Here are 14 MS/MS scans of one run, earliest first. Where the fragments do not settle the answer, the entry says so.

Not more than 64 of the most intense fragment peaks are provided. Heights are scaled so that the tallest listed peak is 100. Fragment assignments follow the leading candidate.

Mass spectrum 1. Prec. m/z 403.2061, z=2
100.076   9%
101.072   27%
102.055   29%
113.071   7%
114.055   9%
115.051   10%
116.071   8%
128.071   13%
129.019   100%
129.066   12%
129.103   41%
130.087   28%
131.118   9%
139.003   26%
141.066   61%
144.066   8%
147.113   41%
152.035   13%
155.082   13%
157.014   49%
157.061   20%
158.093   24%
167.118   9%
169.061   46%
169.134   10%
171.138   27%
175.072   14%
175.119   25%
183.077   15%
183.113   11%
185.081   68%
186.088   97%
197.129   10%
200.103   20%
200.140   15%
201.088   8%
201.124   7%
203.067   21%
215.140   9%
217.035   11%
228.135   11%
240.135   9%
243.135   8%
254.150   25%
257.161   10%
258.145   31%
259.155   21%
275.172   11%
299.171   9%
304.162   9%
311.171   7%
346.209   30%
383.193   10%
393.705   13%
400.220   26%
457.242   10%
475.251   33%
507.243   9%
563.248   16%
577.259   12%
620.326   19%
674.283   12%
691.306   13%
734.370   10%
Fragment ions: y1 at 147.113; y5 at 507.243; y6 at 620.326; y7 at 734.370; b2 at 186.088; b3 at 299.171; b4 at 400.220; y1-H2O at 129.103; y1-NH3 at 130.087; b2-NH3 at 169.061; b4-NH3 at 383.193; a2 at 158.093
Best candidate: ANLTDSGK (80%); alternatively none of these (20%)

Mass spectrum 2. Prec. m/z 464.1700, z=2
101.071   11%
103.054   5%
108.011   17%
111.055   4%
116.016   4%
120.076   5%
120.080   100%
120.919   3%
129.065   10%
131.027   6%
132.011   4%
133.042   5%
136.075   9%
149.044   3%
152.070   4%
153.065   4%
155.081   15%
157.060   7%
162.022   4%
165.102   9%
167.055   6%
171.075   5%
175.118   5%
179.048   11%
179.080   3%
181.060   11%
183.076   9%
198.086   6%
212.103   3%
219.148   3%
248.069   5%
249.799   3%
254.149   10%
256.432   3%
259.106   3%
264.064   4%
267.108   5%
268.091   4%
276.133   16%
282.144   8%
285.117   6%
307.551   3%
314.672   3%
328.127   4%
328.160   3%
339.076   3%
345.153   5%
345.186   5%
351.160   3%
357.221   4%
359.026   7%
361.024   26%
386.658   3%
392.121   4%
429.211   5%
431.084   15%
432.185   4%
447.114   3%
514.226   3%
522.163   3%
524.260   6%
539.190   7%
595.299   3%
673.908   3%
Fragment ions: none
Best candidate: no peptide assigned

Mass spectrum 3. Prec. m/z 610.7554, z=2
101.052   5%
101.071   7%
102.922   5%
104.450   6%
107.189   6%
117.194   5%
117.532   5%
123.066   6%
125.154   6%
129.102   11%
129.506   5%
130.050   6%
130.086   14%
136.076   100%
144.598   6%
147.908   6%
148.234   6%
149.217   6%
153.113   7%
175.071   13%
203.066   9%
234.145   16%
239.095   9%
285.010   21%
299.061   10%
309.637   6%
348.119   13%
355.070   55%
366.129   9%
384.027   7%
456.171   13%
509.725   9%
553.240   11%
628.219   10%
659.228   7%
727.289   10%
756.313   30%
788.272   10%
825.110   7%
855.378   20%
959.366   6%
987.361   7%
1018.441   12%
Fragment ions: none
Best candidate: no peptide assigned

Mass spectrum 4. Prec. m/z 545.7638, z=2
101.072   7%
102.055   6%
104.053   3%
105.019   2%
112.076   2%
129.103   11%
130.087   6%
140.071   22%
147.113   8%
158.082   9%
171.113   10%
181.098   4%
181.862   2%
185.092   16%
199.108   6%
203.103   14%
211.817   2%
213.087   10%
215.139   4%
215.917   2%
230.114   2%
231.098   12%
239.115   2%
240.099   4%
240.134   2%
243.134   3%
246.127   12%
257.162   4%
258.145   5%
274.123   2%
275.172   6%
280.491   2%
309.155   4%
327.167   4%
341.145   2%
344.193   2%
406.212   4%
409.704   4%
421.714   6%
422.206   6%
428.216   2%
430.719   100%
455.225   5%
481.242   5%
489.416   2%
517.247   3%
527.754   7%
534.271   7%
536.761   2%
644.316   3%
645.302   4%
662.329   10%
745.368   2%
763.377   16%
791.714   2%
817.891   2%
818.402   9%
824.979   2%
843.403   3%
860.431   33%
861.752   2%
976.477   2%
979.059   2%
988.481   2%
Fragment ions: y1 at 147.113; y2 at 275.172; y3 at 406.212; y4 at 534.271; y5 at 662.329; y6 at 763.377; y7 at 860.431; y7^2 at 430.719; y8^2 at 481.242; b2 at 231.098; y1-H2O at 129.103; y1-NH3 at 130.087; y2-H2O at 257.162; y2-NH3 at 258.145; y4-NH3 at 517.247; y5-NH3 at 645.302; y6-H2O at 745.368; y7-NH3 at 843.403; y7-H2O^2 at 421.714; y7-NH3^2 at 422.206; b2-H2O at 213.087; a1 at 102.055; a2 at 203.103; precursor-H2O^2 at 536.761; internal-TP-CO at 171.113; internal-TP-H2O at 181.098; internal-TP at 199.108; internal-TQ at 230.114; internal-PTQ-H2O at 309.155; internal-PTQ at 327.167; internal-TPTQ at 428.216; internal-PTQQ at 455.225; Q immonium at 101.072; M immonium at 104.053
Best candidate: ETPTQQMQK (99%)

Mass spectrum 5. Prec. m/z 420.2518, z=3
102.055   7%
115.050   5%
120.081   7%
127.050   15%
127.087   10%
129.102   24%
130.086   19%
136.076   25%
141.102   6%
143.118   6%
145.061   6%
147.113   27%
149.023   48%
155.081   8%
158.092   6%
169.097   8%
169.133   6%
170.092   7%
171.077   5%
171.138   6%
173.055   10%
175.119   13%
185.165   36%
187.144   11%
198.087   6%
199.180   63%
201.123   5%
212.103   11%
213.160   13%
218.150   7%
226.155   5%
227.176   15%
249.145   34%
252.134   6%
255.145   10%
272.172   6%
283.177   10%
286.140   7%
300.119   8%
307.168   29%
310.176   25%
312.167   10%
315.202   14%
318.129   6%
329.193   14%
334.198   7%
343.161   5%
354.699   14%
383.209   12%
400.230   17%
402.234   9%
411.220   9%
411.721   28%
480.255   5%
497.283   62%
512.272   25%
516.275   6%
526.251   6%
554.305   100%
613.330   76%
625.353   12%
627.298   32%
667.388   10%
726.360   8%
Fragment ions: none
Best candidate: unidentified
Several fragments fit a peptide of similar m/z: GDIGPAGPR, 2+, precursor 420.22. Ions: b2 at 173.055; y1 at 175.119; y2 at 272.172; b3 at 286.140; y3 at 329.193; b4 at 343.161; y4 at 400.230; y5 at 497.283; y6 at 554.305; y7 at 667.388

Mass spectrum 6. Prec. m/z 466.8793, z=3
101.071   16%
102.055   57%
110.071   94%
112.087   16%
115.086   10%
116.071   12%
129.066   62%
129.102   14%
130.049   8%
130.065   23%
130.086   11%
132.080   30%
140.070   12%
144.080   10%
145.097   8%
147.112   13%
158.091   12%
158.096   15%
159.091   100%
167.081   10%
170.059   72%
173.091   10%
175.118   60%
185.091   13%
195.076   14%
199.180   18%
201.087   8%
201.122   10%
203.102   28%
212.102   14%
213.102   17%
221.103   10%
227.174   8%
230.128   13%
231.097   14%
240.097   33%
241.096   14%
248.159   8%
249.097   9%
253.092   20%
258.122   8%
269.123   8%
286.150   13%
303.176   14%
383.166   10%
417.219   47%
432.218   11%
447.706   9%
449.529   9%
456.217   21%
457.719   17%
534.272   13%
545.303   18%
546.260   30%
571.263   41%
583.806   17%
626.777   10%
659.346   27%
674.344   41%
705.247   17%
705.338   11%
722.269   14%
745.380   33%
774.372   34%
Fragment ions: y1 at 175.118; y2 at 303.176; y3 at 417.219; y4 at 546.260; y5 at 659.346; y6 at 774.372; y7^2 at 456.217; y9^2 at 571.263; y1-NH3 at 158.091; y2-NH3 at 286.150; y7-NH3^2 at 447.706; y10-NH3^2 at 626.777; b2-H2O at 240.097; b6-H2O at 722.269; a1 at 102.055; Q immonium at 101.071; H immonium at 110.071; R-NH3 immonium at 112.087
Best candidate: EQTEHDLENQR (99%)
Apparently also in the isolation window: WAELQER, 2+, precursor 466.24. Ions: b2 at 258.122; y3 at 432.218; y4 at 545.303; y5 at 674.344; y6 at 745.380

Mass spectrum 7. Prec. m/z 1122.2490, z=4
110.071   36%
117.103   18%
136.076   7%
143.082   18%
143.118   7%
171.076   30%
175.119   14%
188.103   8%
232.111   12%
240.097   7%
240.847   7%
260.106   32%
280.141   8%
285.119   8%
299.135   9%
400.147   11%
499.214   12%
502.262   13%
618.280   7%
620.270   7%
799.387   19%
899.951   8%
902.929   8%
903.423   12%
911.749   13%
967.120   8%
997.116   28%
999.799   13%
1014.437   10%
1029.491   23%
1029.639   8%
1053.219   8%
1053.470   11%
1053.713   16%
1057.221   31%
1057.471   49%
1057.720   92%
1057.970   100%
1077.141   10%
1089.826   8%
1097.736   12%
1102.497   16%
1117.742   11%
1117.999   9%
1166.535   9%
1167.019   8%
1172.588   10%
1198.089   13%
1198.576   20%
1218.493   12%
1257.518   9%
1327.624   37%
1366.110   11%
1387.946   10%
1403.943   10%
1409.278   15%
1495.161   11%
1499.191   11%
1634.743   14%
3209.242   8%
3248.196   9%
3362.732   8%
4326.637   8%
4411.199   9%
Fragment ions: none
Best candidate: no confident match

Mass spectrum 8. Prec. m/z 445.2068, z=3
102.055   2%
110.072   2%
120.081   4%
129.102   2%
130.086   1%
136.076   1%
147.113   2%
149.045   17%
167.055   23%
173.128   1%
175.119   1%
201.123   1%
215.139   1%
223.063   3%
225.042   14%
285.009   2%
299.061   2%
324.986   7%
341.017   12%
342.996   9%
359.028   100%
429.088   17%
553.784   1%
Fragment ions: y1 at 147.113; y1-H2O at 129.102; y1-NH3 at 130.086; E immonium at 102.055; F immonium at 120.081; Y immonium at 136.076
Best candidate: KDQNDFEFYK (60%); alternatively none of these (40%)

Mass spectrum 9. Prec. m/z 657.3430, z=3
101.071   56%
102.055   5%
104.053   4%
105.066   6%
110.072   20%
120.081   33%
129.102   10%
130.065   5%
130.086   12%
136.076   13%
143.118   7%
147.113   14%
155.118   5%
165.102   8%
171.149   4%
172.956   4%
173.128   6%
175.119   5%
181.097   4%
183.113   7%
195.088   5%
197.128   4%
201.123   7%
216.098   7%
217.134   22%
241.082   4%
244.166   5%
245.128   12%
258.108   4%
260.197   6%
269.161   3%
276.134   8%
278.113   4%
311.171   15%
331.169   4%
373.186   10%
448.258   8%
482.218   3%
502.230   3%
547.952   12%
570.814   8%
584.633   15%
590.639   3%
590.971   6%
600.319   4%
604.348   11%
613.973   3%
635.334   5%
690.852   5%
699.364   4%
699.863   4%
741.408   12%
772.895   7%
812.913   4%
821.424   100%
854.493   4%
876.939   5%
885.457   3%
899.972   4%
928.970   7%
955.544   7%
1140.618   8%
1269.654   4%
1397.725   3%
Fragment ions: y1 at 147.113; y2 at 260.197; y4 at 448.258; y6 at 604.348; y7 at 741.408; y8 at 854.493; y9 at 955.544; y11 at 1140.618; y11^2 at 570.814; y12 at 1269.654; y12^2 at 635.334; y13 at 1397.725; y13^2 at 699.364; y14^2 at 772.895; y15^2 at 821.424; y15^3 at 547.952; y16^2 at 885.457; y16^3 at 590.639; y17^2 at 928.970; b2 at 201.123; y1-H2O at 129.102; y1-NH3 at 130.086; y13-NH3^2 at 690.852; y15-NH3^2 at 812.913; y16-NH3^2 at 876.939; b2-H2O at 183.113; b3-H2O at 311.171; a2 at 173.128; internal-HG at 195.088; internal-SQ at 216.098; internal-PF-CO at 217.134; internal-PF at 245.128; internal-QE at 258.108; internal-FQ at 276.134; internal-QPF at 373.186; internal-PFQE at 502.230; Q immonium at 101.071; E immonium at 102.055; M immonium at 104.053; H immonium at 110.072; F immonium at 120.081; y16^3+i at 590.971; y13^2+i at 699.863
Best candidate: ISQPFQEGQTIHGVGMIK (99%)

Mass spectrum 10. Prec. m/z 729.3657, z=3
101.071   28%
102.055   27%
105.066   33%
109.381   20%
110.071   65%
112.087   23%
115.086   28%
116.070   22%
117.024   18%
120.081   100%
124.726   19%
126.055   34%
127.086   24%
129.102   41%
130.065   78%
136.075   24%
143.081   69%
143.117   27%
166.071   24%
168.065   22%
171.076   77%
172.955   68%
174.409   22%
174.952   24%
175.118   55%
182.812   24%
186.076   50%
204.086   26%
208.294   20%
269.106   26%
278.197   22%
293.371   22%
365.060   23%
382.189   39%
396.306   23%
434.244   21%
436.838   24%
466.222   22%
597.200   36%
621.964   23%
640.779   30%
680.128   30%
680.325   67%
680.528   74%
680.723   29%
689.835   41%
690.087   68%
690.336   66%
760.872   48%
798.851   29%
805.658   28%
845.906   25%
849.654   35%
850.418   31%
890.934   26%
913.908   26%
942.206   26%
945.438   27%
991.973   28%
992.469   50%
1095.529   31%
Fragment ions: none
Best candidate: no peptide assigned

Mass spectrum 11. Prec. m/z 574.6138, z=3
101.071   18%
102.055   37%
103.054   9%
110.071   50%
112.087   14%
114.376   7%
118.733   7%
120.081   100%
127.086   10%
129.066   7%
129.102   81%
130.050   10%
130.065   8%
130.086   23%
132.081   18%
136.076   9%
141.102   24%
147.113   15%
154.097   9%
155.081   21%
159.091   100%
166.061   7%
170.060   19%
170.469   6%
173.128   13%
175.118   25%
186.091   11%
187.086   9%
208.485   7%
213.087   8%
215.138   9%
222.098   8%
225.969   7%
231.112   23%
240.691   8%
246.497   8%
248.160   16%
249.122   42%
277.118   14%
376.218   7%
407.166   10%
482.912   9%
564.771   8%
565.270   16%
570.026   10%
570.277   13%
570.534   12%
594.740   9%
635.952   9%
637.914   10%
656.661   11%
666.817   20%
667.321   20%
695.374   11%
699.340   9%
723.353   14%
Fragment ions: y1 at 147.113; y2 at 248.160; y3 at 376.218; y6 at 695.374; y11^2 at 666.817; y12^2 at 723.353; b2 at 277.118; y1-H2O at 129.102; y1-NH3 at 130.086; y10-H2O^2 at 564.771; y10-NH3^2 at 565.270; a1 at 102.055; a2 at 249.122; Q immonium at 101.071; H immonium at 110.071; F immonium at 120.081; W immonium at 159.091; y11^2+i at 667.321
Best candidate: EFLWQEGHTAFQTK (80%); alternatively none of these (20%)

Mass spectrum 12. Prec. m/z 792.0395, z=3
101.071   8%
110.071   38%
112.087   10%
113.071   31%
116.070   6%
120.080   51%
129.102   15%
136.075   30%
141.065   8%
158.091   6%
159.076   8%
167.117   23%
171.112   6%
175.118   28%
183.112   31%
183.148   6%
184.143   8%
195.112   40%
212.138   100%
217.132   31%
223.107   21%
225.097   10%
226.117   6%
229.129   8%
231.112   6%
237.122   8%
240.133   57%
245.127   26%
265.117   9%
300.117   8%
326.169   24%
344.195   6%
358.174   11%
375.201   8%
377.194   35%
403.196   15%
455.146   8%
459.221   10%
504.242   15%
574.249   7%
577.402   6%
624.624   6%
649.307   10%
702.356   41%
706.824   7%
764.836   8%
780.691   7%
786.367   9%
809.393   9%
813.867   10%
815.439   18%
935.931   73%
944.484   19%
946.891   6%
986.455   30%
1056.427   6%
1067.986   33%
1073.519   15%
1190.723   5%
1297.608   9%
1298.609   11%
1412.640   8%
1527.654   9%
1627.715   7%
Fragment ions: none
Best candidate: unknown

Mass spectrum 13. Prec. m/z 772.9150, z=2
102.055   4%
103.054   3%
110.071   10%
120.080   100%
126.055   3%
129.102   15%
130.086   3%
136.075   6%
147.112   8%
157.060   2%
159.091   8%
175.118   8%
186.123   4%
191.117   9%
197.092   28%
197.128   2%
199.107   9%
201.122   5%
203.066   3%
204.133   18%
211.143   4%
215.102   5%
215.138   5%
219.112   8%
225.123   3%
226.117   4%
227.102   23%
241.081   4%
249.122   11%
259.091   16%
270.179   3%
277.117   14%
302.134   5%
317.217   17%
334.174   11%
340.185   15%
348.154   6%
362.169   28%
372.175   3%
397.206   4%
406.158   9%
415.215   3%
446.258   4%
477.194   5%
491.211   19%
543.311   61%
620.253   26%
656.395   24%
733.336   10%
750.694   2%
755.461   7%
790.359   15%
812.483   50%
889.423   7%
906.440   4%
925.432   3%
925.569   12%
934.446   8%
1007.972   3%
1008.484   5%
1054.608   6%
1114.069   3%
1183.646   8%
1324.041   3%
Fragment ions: y1 at 147.112; y2 at 204.133; y3 at 317.217; y4 at 446.258; y5 at 543.311; y6 at 656.395; y7 at 755.461; y8 at 812.483; y9 at 925.569; y10 at 1054.608; y11 at 1183.646; b2 at 215.102; b3 at 362.169; b4 at 491.211; b5 at 620.253; b6 at 733.336; b7 at 790.359; b8 at 889.423; y1-H2O at 129.102; y1-NH3 at 130.086; y2-H2O at 186.123; b2-H2O at 197.092; a3 at 334.174; internal-AF-CO at 191.117; internal-PE-CO at 199.107; internal-LP at 211.143; internal-AF at 219.112; internal-PE at 227.102; internal-EE-H2O at 241.081; internal-FE-CO at 249.122; internal-EE at 259.091; internal-LGV at 270.179; internal-FE at 277.117; internal-LPE at 340.185; internal-AFE at 348.154; internal-EEL at 372.175; internal-PELG at 397.206; internal-FEE at 406.158; internal-AFEE at 477.194; E immonium at 102.055; F immonium at 120.080
Best candidate: (ac)-TAFEELGVLPELGK (99%)

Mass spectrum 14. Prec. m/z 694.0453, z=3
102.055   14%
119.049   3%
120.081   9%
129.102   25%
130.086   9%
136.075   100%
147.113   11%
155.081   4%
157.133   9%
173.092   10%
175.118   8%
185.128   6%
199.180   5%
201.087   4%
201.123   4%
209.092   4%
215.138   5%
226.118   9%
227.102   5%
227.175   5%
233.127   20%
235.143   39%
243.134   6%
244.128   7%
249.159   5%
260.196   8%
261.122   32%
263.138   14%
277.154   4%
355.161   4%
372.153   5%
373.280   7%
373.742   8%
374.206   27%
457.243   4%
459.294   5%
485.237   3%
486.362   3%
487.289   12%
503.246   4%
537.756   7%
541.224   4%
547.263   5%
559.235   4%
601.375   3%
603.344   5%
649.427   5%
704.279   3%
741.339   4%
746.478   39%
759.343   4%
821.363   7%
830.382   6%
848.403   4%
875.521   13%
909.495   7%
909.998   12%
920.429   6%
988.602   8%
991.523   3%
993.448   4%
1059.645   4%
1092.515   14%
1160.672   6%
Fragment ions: y1 at 147.113; y2 at 260.196; y3 at 373.280; y4 at 486.362; y5 at 649.427; y6 at 746.478; y6^2 at 373.742; y7 at 875.521; y8 at 988.602; y9 at 1059.645; y16^2 at 909.495; b2 at 263.138; b7 at 821.363; b8 at 920.429; b10 at 1092.515; y1-H2O at 129.102; y1-NH3 at 130.086; b10-H2O^2 at 537.756; a2 at 235.143; internal-TA-H2O at 155.081; internal-AI-CO at 157.133; internal-TA at 173.092; internal-AI at 185.128; internal-LI-CO at 199.180; internal-VT at 201.123; internal-EP-H2O at 209.092; internal-IE-CO at 215.138; internal-EP at 227.102; internal-LI at 227.175; internal-PY-CO at 233.127; internal-IE at 243.134; internal-DK at 244.128; internal-YL-CO at 249.159; internal-PY at 261.122; internal-YL at 277.154; internal-PYL at 374.206; internal-PYLI at 487.289; internal-IEPY at 503.246; E immonium at 102.055; Y immonium at 136.075; y16^2+i at 909.998
Best candidate: VYGEDKEVTAIEPYLIIK (99%)

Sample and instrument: The sample is from Brugia malayi. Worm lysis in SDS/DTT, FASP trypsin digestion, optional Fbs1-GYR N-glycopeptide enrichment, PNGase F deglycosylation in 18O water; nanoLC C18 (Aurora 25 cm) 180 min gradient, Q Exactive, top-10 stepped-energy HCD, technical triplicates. Sample details: material: whole worms; time: adult male; treatment: PNGase F deglycosylation in 18O water; extract: total tryptic peptides (no enrichment). The protease here was trypsin. The peptides were measured on Q Exactive.